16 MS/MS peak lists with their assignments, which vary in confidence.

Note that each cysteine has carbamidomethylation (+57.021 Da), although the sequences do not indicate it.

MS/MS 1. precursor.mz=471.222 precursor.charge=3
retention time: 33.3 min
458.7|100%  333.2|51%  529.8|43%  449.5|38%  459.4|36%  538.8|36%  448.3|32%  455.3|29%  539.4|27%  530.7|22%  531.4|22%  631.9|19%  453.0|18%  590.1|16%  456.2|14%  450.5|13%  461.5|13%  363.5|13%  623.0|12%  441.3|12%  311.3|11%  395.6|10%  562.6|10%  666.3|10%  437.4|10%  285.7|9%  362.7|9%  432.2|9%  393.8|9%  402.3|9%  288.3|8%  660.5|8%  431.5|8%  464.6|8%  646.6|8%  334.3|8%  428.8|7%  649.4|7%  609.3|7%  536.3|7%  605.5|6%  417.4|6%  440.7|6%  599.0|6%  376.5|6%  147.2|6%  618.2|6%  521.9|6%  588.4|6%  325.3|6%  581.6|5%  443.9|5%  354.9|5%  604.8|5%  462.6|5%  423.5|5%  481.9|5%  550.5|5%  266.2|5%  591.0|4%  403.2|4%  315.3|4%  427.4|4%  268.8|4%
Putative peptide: KQ[Deamidated]MTDFENELR, 30%
Annotated peaks: y(2) (288.3) | y(3) (417.4) | b(7)++ (441.3) | b(9)++ (562.6) | b(7)-H2O++ (432.2)

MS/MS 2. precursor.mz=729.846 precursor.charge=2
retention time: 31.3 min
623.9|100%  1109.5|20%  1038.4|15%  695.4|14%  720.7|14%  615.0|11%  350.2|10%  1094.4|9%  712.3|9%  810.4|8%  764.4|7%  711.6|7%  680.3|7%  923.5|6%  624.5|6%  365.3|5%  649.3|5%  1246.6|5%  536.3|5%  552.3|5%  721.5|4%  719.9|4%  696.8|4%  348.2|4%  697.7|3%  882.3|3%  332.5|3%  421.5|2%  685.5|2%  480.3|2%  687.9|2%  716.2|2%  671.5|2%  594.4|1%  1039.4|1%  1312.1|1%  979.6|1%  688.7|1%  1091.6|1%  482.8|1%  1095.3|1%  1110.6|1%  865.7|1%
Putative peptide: VIHADLDTNDW[Dioxidation]K, 90%
Bond coverage: 9 of 11
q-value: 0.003
Annotated peaks: y(2) (365.3) | y(5) (695.4) | y(6) (810.4) | y(7) (923.5) | y(8) (1038.4) | y(9) (1109.5) | y(10) (1246.6) | y(10)++ (623.9) | y(11)++ (680.3) | b(3) (350.2) | b(4) (421.5) | b(5) (536.3) | b(6) (649.3) | b(7) (764.4) | b(9) (979.6) | b(10) (1094.4) | y(2)-NH3 (348.2) | y(10)-H2O++ (615.0) | parent-H2O++ (720.7) | y(8) iso1 (1039.4) | b(10) iso1 (1095.3) | y(9) iso1 (1110.6)

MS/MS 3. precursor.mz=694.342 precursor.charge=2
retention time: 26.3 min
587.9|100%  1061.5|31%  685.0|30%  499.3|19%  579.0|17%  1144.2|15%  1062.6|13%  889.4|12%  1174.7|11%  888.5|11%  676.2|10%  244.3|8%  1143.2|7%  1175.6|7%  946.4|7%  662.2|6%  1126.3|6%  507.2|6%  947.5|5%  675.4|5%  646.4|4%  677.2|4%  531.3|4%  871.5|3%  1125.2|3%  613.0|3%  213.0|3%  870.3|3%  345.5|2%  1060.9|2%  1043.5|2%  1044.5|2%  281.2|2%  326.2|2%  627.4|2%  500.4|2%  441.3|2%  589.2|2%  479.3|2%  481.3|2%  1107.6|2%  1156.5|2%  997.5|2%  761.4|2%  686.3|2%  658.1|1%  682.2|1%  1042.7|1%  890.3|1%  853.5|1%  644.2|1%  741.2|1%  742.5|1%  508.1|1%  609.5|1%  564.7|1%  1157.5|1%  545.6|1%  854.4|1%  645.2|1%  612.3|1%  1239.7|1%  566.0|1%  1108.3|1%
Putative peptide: VIIN[Deamidated]GEN[Deamidated]M[Oxidation]PGTPK, 95%
Bond coverage: 7 of 12
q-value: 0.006
Annotated peaks: y(2) (244.3) | y(3) (345.5) | y(5) (499.3) | y(6) (646.4) | y(11)++ (587.9) | b(2) (213.0) | b(3) (326.2) | b(6) (627.4) | b(8) (889.4) | b(10) (1043.5) | b(8)-H2O (871.5) | parent-H2O++ (685.0) | y(5) iso1 (500.4) | b(8) iso1 (890.3)

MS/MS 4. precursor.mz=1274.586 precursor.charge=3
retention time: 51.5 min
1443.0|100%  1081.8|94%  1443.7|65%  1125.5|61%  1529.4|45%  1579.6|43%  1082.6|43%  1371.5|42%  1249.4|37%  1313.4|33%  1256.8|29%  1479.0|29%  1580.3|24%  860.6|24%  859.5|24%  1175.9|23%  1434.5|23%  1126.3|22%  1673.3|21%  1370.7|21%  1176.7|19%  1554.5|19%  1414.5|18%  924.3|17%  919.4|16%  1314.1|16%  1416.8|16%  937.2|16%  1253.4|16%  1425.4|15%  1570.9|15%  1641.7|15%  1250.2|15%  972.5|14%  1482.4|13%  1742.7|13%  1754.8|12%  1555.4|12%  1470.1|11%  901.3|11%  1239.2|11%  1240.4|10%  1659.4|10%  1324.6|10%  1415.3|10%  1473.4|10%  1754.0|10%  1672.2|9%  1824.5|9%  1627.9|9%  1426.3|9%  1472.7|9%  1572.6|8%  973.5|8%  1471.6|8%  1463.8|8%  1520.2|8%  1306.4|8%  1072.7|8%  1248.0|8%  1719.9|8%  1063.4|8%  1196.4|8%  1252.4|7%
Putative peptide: DAQYWTTAGSN[Deamidated]GAFTSPAM[Oxidation]KPGTYTQ[Deamidated]VLYQTEYR, 35%
Annotated peaks: y(6) (859.5) | y(7) (972.5) | y(14) (1719.9) | y(14)++ (860.6) | y(18)++ (1081.8) | y(19)++ (1125.5) | y(21)++ (1249.4) | y(23)++ (1313.4) | y(24)++ (1371.5) | y(26)++ (1443.0) | y(27)++ (1479.0) | y(28)++ (1529.4) | y(29)++ (1579.6) | y(31)++ (1754.8) | b(8) (937.2) | b(11) (1196.4) | b(12) (1253.4) | b(13) (1324.6) | b(14) (1471.6) | b(15) (1572.6) | b(28)++ (1482.4) | b(30)++ (1627.9) | b(32)++ (1742.7) | b(33)++ (1824.5) | b(8)-H2O (919.4) | b(10)-H2O (1063.4) | b(13)-H2O (1306.4) | b(16)-H2O (1641.7) | b(27)-H2O++ (1416.8) | y(7) iso1 (973.5) | b(14) iso1 (1472.7)

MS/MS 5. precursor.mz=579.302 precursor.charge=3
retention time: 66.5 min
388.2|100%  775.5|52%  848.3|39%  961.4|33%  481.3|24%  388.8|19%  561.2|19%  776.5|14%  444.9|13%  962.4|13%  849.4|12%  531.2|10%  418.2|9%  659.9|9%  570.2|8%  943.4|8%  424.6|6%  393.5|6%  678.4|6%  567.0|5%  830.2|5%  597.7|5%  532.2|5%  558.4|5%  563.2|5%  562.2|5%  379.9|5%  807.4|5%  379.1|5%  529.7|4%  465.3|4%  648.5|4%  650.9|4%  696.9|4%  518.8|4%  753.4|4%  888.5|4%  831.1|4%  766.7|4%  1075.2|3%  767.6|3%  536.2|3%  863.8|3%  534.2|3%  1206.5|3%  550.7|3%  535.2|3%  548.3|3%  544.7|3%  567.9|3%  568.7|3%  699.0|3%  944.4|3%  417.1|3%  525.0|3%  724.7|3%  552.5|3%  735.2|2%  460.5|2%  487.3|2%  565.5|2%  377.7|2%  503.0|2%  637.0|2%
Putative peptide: FDLEE[Methyl]SLLPFLENR, 55%; FDLE[Methyl]ESLLPFLENR, 30%; FD[Methyl]LEESLLPFLENR, 5%
Annotated peaks, assuming the first: y(3) (418.2) | y(4) (531.2) | y(5) (678.4) | y(6) (775.5) | y(6)++ (388.2) | y(7) (888.5) | y(7)++ (444.9) | b(6) (735.2) | b(7) (848.3) | b(8) (961.4) | b(8)++ (481.3) | b(11)++ (659.9) | y(6) iso1 (776.5) | b(7) iso1 (849.4) | b(8) iso1 (962.4)

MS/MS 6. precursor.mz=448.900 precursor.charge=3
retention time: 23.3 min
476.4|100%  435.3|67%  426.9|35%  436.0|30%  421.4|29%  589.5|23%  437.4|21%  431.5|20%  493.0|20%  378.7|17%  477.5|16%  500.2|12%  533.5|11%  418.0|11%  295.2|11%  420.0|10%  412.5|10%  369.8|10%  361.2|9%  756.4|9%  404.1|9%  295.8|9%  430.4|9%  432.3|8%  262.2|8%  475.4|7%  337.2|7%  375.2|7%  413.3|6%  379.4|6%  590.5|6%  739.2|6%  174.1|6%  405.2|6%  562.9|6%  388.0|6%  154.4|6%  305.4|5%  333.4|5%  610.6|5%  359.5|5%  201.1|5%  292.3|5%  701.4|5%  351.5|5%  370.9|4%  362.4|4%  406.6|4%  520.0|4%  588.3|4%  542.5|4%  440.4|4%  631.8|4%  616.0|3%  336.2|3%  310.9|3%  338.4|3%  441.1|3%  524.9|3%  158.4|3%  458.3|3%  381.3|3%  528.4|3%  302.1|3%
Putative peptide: GLRN[Deamidated]GEQLDVSR, 65%; GLRNGEQ[Deamidated]LDVSR, 30%
Annotated peaks, assuming the first: y(2) (262.2) | y(3) (361.2) | y(4) (476.4) | y(5) (589.5) | y(5)++ (295.2) | y(6)++ (359.5) | b(7) (756.4) | b(7)++ (378.7) | b(8)++ (435.3) | b(9)++ (493.0) | y(4)-H2O (458.3) | b(7)-H2O++ (369.8) | b(10)-H2O++ (533.5) | y(4) iso1 (477.5) | y(5) iso1 (590.5)

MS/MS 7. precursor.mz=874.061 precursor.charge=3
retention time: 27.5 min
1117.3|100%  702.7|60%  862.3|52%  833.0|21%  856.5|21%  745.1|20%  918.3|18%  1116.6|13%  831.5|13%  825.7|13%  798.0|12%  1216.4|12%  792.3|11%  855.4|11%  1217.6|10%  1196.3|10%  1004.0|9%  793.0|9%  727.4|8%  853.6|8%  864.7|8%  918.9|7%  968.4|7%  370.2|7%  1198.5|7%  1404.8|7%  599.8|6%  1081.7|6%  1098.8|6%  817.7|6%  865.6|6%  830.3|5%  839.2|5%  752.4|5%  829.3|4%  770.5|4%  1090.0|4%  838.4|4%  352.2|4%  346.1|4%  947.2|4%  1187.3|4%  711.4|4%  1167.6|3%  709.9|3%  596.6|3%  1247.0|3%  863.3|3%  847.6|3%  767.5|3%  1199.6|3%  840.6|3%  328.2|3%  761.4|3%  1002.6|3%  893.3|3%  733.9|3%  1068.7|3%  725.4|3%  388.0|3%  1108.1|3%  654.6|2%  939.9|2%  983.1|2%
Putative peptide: GATGTPQGDCRDPPQ[Deamidated]LENSNVYSR, 90%
Bond coverage: 12 of 23
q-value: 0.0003
Annotated peaks: y(6) (725.4) | y(8) (968.4) | y(12) (1404.8) | y(12)++ (702.7) | y(14)++ (838.4) | y(15)++ (918.3) | y(18)++ (1068.7) | y(19)++ (1117.3) | y(19)+++ (745.1) | y(20)++ (1167.6) | y(21)++ (1196.3) | y(21)+++ (798.0) | y(22)+++ (831.5) | y(23)+++ (855.4) | b(5) (388.0) | b(12) (1216.4) | b(15)++ (770.5) | b(5)-H2O (370.2) | b(12)-H2O (1198.5) | b(12)-H2O iso1 (1199.6) | b(12) iso1 (1217.6)

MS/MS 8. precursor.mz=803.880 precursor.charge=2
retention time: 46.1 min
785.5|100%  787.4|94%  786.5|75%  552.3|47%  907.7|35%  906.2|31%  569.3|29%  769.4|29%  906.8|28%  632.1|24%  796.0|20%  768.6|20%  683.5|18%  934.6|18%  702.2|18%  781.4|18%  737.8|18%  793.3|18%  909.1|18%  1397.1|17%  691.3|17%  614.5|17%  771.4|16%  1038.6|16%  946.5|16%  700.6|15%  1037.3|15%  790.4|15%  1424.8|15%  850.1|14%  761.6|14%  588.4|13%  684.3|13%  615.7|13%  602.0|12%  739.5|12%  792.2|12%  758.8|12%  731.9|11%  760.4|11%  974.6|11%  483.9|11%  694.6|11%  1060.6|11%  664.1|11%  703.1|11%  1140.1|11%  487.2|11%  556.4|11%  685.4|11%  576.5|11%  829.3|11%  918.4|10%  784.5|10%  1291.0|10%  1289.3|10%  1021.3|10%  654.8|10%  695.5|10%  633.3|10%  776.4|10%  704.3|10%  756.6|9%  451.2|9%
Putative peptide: GFIDN[Ammonia-loss]GNPGSITFER, 20%; GFIDNGN[Ammonia-loss]PGSITFER, 15%
Annotated peaks, assuming the first: y(3) (451.2) | y(4) (552.3) | y(8) (906.2) | b(6)-H2O (569.3) | b(8)-NH3 (781.4)

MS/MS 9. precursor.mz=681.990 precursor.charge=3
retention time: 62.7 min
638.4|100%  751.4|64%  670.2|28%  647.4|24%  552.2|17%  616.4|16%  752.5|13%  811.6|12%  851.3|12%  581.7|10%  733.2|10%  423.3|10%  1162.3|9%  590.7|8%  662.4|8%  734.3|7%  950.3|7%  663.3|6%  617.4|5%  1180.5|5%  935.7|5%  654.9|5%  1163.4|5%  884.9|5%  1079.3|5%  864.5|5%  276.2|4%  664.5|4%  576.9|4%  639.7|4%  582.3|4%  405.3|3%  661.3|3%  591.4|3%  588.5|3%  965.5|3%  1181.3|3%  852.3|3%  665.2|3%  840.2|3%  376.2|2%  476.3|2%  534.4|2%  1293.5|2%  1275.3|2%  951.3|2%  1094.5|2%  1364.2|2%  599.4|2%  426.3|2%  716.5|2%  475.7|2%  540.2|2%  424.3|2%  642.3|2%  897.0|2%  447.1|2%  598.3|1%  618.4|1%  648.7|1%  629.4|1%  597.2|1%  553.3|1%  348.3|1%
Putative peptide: MSLVM[Dioxidation]AWVETIAQEM[Oxidation]TR, 50%; M[Dioxidation]SLVMAWVETIAQEM[Oxidation]TR, 30%; MSLVMAW[Dioxidation]VETIAQEM[Oxidation]TR, 10%
Annotated peaks, assuming the first: y(2) (276.2) | y(3) (423.3) | y(4) (552.2) | y(6) (751.4) | y(6)++ (376.2) | y(7) (864.5) | y(8) (965.5) | y(9) (1094.5) | b(6) (665.2) | b(7) (851.3) | b(8) (950.3) | b(9) (1079.3) | b(10) (1180.5) | b(10)++ (590.7) | b(11) (1293.5) | b(11)++ (647.4) | b(14)++ (811.6) | b(15)++ (884.9) | y(5)-H2O (662.4) | y(6)-H2O (733.2) | b(10)-H2O++ (581.7) | b(11)-H2O++ (638.4) | y(3) iso1 (424.3) | y(4) iso1 (553.3) | y(6) iso1 (752.5) | b(7) iso1 (852.3) | b(8) iso1 (951.3) | b(10) iso1 (1181.3)

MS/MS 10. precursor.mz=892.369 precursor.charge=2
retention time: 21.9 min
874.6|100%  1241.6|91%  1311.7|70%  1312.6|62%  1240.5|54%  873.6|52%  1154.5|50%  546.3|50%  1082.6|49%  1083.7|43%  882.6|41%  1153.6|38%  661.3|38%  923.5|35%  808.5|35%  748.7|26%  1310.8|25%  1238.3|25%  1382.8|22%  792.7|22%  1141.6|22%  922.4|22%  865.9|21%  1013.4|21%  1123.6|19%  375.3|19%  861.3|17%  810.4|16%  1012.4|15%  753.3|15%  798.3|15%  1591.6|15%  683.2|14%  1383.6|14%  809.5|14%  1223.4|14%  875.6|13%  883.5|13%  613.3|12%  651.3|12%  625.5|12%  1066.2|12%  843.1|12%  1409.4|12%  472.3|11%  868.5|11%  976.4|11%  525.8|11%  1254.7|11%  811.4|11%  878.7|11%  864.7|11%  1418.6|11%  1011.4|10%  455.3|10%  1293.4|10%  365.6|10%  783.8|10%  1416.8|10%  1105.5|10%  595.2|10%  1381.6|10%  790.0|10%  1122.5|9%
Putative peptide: AQNSAASACN[Deamidated]FDGNAER, 98%
Bond coverage: 8 of 16
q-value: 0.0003
Annotated peaks: y(3) (375.3) | y(5) (546.3) | y(6) (661.3) | y(7) (808.5) | y(8) (923.5) | y(10) (1154.5) | y(11) (1241.6) | y(12) (1312.6) | b(5) (472.3) | b(9) (861.3) | b(10) (976.4) | b(11) (1123.6) | b(5)-NH3 (455.3) | b(7)-NH3 (613.3) | b(11)-H2O (1105.5) | b(16)-H2O (1591.6) | a(14) (1381.6) | y(7) iso1 (809.5)

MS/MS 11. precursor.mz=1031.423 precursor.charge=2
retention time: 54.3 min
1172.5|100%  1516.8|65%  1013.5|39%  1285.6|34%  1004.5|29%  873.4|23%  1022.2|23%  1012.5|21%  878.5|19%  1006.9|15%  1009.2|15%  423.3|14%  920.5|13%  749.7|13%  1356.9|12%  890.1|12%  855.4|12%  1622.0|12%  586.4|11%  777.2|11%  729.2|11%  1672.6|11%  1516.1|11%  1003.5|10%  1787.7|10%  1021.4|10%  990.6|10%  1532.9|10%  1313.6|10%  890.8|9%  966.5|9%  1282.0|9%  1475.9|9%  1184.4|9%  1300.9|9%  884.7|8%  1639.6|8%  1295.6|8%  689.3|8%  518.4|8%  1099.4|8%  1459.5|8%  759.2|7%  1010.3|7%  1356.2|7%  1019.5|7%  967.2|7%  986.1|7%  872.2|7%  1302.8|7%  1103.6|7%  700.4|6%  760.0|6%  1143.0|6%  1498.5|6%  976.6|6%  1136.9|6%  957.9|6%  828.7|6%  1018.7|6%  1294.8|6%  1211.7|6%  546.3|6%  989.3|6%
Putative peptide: CNN[Deamidated]GVCAIMYEYYFEK, 90%; CN[Deamidated]NGVCAIMYEYYFEK, 5%
Bond coverage: 11 of 15
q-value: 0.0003
Annotated peaks, assuming the first: y(3) (423.3) | y(4) (586.4) | y(6) (878.5) | y(8) (1172.5) | y(9) (1285.6) | y(10) (1356.9) | y(11) (1516.8) | y(13) (1672.6) | y(14) (1787.7) | b(5) (546.3) | b(7) (777.2) | b(8) (890.1) | b(9) (1021.4) | b(10) (1184.4) | b(11) (1313.6) | b(13) (1639.6) | y(11)-H2O (1498.5) | b(6)-NH3 (689.3) | b(8)-H2O (872.2) | b(8)-NH3 (873.4) | b(9)-H2O (1003.5) | b(9)-NH3 (1004.5) | b(11)-H2O (1295.6) | b(12)-NH3 (1459.5) | a(5) (518.4)

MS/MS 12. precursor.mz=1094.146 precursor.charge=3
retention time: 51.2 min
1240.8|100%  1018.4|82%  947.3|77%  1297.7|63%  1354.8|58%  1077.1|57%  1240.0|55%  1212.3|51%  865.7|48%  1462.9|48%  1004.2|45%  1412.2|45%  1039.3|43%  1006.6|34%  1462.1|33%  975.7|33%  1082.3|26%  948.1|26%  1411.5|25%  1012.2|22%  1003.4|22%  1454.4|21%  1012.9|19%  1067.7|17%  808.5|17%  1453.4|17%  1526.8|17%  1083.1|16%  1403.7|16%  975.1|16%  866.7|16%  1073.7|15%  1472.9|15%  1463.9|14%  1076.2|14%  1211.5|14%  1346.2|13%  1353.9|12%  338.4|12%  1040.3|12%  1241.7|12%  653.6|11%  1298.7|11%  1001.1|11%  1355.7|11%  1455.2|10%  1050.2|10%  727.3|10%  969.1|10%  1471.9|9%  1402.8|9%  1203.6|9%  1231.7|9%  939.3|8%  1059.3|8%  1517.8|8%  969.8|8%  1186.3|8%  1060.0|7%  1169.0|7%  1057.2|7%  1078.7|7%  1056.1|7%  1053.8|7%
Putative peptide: DIETNNNGPFTALYNYM[Oxidation]NSGHVQ[Deamidated]TEDYR, 30%; DIETNNNGPFTALYNYM[Oxidation]N[Deamidated]SGHVQTEDYR, 25%; DIETNNN[Deamidated]GPFTALYNYM[Oxidation]NSGHVQTEDYR, 20%; DIETNNNGPFTALYN[Deamidated]YM[Oxidation]NSGHVQTEDYR, 10%
Annotated peaks, assuming the first: y(2) (338.4) | y(15)++ (947.3) | y(16)++ (1004.2) | y(17)++ (1039.3) | y(20)++ (1212.3) | y(20)+++ (808.5) | y(21)++ (1240.8) | y(22)++ (1297.7) | y(23)++ (1354.8) | y(24)++ (1411.5) | y(25)++ (1462.1) | y(26)++ (1526.8) | y(26)+++ (1018.4) | y(27)+++ (1056.1) | y(21)-H2O++ (1231.7) | y(24)-H2O++ (1402.8) | y(26)-H2O++ (1517.8) | y(18)+++ or y(12)++ (727.3) | y(14)++ or y(22)+++ (865.7) | y(12) or y(25)-H2O++ (1453.4)

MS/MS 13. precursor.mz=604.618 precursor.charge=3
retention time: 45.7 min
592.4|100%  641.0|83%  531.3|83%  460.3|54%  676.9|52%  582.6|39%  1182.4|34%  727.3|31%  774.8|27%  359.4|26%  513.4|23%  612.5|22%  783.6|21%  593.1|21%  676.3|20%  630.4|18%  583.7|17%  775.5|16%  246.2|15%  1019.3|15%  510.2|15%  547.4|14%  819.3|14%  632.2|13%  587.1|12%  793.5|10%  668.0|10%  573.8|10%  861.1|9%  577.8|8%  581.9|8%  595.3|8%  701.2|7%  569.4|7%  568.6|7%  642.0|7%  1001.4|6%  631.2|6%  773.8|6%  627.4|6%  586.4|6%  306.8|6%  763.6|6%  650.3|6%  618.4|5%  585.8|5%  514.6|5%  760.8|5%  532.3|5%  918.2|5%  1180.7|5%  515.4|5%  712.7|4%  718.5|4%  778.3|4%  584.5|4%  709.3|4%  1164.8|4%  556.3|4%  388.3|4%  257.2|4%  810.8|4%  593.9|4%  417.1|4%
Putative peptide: LN[Deamidated]GNDWCGTYVATIAR, 90%; LNGN[Deamidated]DWCGTYVATIAR, 5%
Bond coverage: 8 of 15
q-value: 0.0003
Annotated peaks, assuming the first: y(2) (246.2) | y(3) (359.4) | y(4) (460.3) | y(5) (531.3) | y(6) (630.4) | y(7) (793.5) | y(10)++ (556.3) | b(9) (1019.3) | b(9)++ (510.2) | b(10) (1182.4) | b(12)++ (676.9) | b(13)++ (727.3) | b(15)++ (819.3) | y(5)-H2O (513.4) | y(7)-H2O (775.5) | y(10)-H2O++ (547.4) | b(9)-H2O (1001.4) | b(10)-H2O++ (582.6) | b(11)-H2O++ (632.2) | b(12)-H2O++ (668.0) | b(13)-H2O++ (718.5) | b(14)-H2O++ (774.8) | b(11)++ or y(11)-NH3++ (641.0) | y(14)-H2O++ or b(14)++ (783.6) | y(5)-H2O iso1 (514.6) | y(5) iso1 (532.3)

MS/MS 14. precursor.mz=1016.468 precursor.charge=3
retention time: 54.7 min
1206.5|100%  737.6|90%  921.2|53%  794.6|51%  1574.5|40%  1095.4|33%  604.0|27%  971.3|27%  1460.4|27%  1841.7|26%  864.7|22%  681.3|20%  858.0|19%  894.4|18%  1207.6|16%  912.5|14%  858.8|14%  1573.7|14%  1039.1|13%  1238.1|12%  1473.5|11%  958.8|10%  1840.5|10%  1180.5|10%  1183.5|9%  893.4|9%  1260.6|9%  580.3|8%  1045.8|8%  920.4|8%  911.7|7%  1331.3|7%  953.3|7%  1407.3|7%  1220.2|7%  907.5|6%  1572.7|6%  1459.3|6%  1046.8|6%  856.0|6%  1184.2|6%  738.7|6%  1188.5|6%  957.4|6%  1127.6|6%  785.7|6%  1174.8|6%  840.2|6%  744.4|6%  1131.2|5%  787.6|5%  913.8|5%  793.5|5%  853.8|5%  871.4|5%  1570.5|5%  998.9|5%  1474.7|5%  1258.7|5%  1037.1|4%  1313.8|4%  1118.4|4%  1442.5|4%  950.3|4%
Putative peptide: LSGEDADGLLCEAQ[Deamidated]NPGLPSEVITCGESK, 55%; LSGEDADGLLCEAQN[Deamidated]PGLPSEVITCGESK, 40%
Annotated peaks, assuming the first: y(5) (580.3) | y(6) (681.3) | y(8) (893.4) | y(11) (1206.5) | y(11)++ (604.0) | y(14) (1473.5) | y(14)++ (737.6) | y(15)++ (794.6) | y(17)++ (894.4) | y(18)++ (958.8) | y(19)++ (1039.1) | y(20)++ (1095.4) | y(22)++ (1180.5) | y(23)++ (1238.1) | b(10) (971.3) | b(11) (1131.2) | b(12) (1260.6) | b(14) (1460.4) | b(15) (1574.5) | b(15)++ (787.6) | b(17)++ (864.7) | b(18) (1841.7) | b(18)++ (921.2) | b(22)++ (1127.6) | b(23)++ (1184.2) | y(11)-H2O (1188.5) | b(9)-H2O (840.2) | b(10)-H2O (953.3) | b(17)-H2O++ (856.0) | b(18)-H2O++ (912.5) | b(22)-H2O++ (1118.4) | y(11) iso1 (1207.6) | y(14) iso1 (1474.7)

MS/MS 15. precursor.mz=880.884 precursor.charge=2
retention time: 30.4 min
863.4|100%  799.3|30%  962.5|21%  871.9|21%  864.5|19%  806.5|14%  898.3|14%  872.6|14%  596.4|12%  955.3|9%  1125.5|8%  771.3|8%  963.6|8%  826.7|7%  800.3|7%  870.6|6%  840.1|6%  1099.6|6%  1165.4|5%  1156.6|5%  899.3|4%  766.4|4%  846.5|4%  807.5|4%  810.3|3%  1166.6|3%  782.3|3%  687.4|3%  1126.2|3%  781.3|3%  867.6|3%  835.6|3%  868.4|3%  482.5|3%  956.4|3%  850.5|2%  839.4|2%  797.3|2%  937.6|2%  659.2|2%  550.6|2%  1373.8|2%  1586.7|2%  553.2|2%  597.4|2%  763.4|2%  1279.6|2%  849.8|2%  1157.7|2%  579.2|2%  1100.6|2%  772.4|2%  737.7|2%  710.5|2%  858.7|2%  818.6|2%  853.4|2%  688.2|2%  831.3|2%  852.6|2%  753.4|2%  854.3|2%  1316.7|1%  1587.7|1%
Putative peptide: [Formyl]-NSGTGCGHVGPINCFR, 90%
Bond coverage: 9 of 15
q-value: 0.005
Annotated peaks: y(4) (596.4) | y(6) (806.5) | y(7) (863.4) | y(8) (962.5) | y(9) (1099.6) | y(10) (1156.6) | y(12)++ (687.4) | y(14)++ (766.4) | b(8) (799.3) | b(9) (898.3) | b(10) (955.3) | b(12) (1165.4) | b(13) (1279.6) | b(8)-H2O (781.3) | b(8)-NH3 (782.3) | a(8) (771.3) | parent-H2O++ (871.9) | parent-NH3++ (872.6) | y(4) iso1 (597.4) | b(8) iso1 (800.3) | y(6) iso1 (807.5) | y(7) iso1 (864.5) | b(9) iso1 (899.3) | b(10) iso1 (956.4) | y(8) iso1 (963.6) | y(9) iso1 (1100.6) | y(10) iso1 (1157.7) | b(12) iso1 (1166.6)

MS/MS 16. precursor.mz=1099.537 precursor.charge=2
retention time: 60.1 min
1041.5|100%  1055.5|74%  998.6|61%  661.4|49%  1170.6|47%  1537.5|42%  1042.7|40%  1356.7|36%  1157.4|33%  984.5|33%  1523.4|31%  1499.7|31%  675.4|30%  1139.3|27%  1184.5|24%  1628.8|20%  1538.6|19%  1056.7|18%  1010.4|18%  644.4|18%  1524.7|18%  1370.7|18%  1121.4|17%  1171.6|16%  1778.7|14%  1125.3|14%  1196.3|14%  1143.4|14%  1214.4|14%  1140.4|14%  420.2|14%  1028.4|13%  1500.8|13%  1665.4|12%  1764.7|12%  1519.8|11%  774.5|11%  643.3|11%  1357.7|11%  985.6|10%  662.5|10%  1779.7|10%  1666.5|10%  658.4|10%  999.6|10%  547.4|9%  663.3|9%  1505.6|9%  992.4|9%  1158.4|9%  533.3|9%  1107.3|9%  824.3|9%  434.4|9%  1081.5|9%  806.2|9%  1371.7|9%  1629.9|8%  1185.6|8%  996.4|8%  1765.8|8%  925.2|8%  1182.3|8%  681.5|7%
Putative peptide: TTFGYEE[Methyl]WEGPLIQISGEK, 85%
Bond coverage: 12 of 18
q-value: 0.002
Annotated peaks: y(4) (420.2) | y(5) (533.3) | y(6) (661.4) | y(7) (774.5) | y(9) (984.5) | y(10) (1041.5) | y(11) (1170.6) | y(12) (1356.7) | y(13) (1499.7) | y(14) (1628.8) | y(16)++ (925.2) | y(17)++ (998.6) | b(8) (1028.4) | b(9) (1157.4) | b(10) (1214.4) | b(13) (1537.5) | y(6)-H2O (643.3) | b(6)-H2O (681.5) | b(7)-H2O (824.3) | b(8)-H2O (1010.4) | b(9)-H2O (1139.3) | y(6) iso1 (662.5) | y(9) iso1 (985.6) | y(10) iso1 (1042.7) | b(9)-H2O iso1 (1140.4) | b(9) iso1 (1158.4) | y(11) iso1 (1171.6) | y(12) iso1 (1357.7) | y(13) iso1 (1500.8) | b(13) iso1 (1538.6) | y(14) iso1 (1629.9)

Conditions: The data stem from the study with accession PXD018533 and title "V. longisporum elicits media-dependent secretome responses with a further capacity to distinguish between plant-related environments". Sample organism: Verticillium longisporum. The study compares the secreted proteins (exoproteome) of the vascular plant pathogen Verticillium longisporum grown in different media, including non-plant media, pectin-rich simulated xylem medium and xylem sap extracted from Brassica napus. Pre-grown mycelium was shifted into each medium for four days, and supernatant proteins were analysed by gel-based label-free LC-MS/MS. Recorded for this sample: strain: Vl43; material: culture supernatant (exoproteome); medium: simulated xylem medium; time: 4 days in test medium after 4 days pre-culture. Digest: trypsin. MS2 spectra: CID, acquired on LTQ Orbitrap Velos. Fragment m/z values are accurate only to about 0.5.